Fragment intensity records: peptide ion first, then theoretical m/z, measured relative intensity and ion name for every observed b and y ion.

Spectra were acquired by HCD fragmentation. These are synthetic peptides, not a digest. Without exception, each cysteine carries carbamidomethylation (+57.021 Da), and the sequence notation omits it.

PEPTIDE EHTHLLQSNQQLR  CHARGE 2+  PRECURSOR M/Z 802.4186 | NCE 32
175.119/189 "y(1)";
267.109/509 "b(2)";
288.203/57 "y(2)";
368.156/189 "b(3)";
416.262/57 "y(3)";
505.215/132 "b(4)";
544.320/38 "y(4)";
618.299/226 "b(5)";
618.844/302 "y(10)++";
658.363/76 "y(5)";
669.368/245 "y(11)++";
731.383/76 "b(6)";
737.897/57 "y(12)++";
745.395/321 "y(6)";
859.442/57 "b(7)";
873.454/547 "y(7)";
986.538/1000 "y(8)";
1099.622/642 "y(9)";
1236.681/509 "y(10)";
1337.728/245 "y(11)"

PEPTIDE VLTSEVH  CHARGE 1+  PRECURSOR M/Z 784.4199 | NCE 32
156.077/1000 "y(1)";
213.160/250 "b(2)";
255.145/530 "y(2)";
314.207/110 "b(3)";
384.188/170 "y(3)";
471.220/290 "y(4)";
530.282/370 "b(5)";
572.267/250 "y(5)";
629.350/160 "b(6)";
685.352/90 "y(6)"

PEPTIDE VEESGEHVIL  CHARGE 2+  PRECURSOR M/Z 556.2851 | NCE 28
132.102/160 "y(1)";
229.118/1000 "b(2)";
245.186/160 "y(2)";
358.161/110 "b(3)";
384.662/100 "b(7)++";
434.196/140 "b(8)++";
445.193/20 "b(4)";
481.313/60 "y(4)";
667.377/110 "y(6)";
754.409/360 "y(7)";
768.316/250 "b(7)";
867.384/260 "b(8)";
883.452/890 "y(8)";
980.468/110 "b(9)";
1012.495/390 "y(9)"

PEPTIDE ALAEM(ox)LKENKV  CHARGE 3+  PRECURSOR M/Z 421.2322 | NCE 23
118.086/20 "y(1)";
185.128/120 "b(2)";
246.181/10 "y(2)";
360.224/10 "y(3)";
439.244/30 "y(7)++";
489.267/10 "y(4)";
503.766/70 "y(8)++";
539.284/1000 "y(9)++";
595.826/110 "y(10)++";
617.362/10 "y(5)";
730.446/20 "y(6)";
877.481/10 "y(7)"

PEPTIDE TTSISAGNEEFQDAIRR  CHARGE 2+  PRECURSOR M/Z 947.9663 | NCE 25
175.119/280 "y(1)";
203.103/30 "b(2)";
290.135/40 "b(3)";
490.251/30 "b(5)";
515.341/1000 "y(4)";
517.773/40 "y(8)++";
630.368/40 "y(5)";
639.315/40 "y(10)++";
667.826/30 "y(11)++";
703.345/80 "y(12)++";
746.861/110 "y(13)++";
803.403/30 "y(14)++";
846.919/110 "y(15)++";
861.395/50 "b(9)";
905.495/130 "y(7)";
990.437/60 "b(10)";
1034.538/110 "y(8)";
1334.645/30 "y(11)";
1380.591/220 "b(13)";
1720.814/100 "b(16)"

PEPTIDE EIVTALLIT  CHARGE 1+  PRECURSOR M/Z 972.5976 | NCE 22
443.250/10 "b(4)";
459.318/10 "y(4)";
514.287/130 "b(5)";
627.371/510 "b(6)";
631.403/30 "y(6)";
740.455/1000 "b(7)";
853.539/570 "b(8)"

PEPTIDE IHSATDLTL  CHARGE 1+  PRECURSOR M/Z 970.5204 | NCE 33
233.150/30 "y(2)";
251.150/1000 "b(2)";
338.182/440 "b(3)";
346.234/10 "y(3)";
409.219/140 "b(4)";
510.267/110 "b(5)";
625.294/670 "b(6)";
720.377/160 "y(7)";
738.378/310 "b(7)";
839.426/230 "b(8)";
857.436/170 "y(8)"

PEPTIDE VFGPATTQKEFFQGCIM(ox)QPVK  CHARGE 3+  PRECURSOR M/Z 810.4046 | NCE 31
147.113/212 "y(1)";
247.144/364 "b(2)";
304.166/212 "b(3)";
343.234/697 "y(3)";
471.293/91 "y(4)";
618.328/394 "y(5)";
731.412/242 "y(6)";
814.402/212 "y(13)++";
878.431/121 "y(14)++";
891.443/212 "y(7)";
928.955/273 "y(15)++";
948.464/1000 "y(8)";
979.479/273 "y(16)++";
979.961/212 "b(17)++";
1014.998/91 "y(17)++";
1063.524/212 "y(18)++";
1076.523/333 "y(9)";
1092.035/636 "y(19)++";
1092.516/424 "b(19)++";
1165.569/151 "y(20)++";
1206.615/61 "b(11)";
1223.591/212 "y(10)";
1370.660/182 "y(11)";
1499.702/151 "y(12)"